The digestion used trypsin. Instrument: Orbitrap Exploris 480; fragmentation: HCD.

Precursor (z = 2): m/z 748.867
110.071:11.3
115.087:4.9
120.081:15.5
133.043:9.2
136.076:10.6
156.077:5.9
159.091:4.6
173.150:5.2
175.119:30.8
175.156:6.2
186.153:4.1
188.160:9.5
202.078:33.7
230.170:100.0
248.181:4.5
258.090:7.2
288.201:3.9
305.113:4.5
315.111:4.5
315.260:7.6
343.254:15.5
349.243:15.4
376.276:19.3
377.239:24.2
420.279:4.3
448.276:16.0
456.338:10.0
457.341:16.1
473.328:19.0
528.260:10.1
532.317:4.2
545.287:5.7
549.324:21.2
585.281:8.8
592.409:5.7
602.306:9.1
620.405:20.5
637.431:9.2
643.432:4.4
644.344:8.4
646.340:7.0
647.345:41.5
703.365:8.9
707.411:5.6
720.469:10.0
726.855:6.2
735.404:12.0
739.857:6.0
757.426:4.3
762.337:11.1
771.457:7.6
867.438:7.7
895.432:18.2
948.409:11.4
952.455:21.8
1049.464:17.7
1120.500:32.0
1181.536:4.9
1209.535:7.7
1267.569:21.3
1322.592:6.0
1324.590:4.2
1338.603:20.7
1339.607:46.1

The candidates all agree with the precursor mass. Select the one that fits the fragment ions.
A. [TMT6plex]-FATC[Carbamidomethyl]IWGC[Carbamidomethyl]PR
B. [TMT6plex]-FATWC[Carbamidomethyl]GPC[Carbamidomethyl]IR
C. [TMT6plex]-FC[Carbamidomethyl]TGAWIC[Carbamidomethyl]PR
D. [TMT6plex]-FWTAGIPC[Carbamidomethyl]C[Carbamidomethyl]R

B, which is [TMT6plex]-FATWC[Carbamidomethyl]GPC[Carbamidomethyl]IR.

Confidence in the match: 0.99
Fragment ions: imm(F) at 120.081; imm(C(cam)) at 133.043; imm(W) at 159.091; y1+ at 175.119; intact tag at 230.170; y2+ at 288.201; internal C[Carbamidomethyl]GP at 315.111; a1+ at 349.243; b1+ at 377.239; a2+ at 420.279; b2+ at 448.276; y4-NH3+ at 528.260; y4+ at 545.287; b3+ at 549.324; y5-NH3+ at 585.281; y5+ at 602.306; a4+ at 707.411; b4+ at 735.404; parent-H2O++ at 739.857; y6+ at 762.337; a5+ at 867.438; b5+ at 895.432; y7+ at 948.409; b6+ at 952.455; y8+ at 1049.464; y9+ at 1120.500; a8+ at 1181.536; b8+ at 1209.535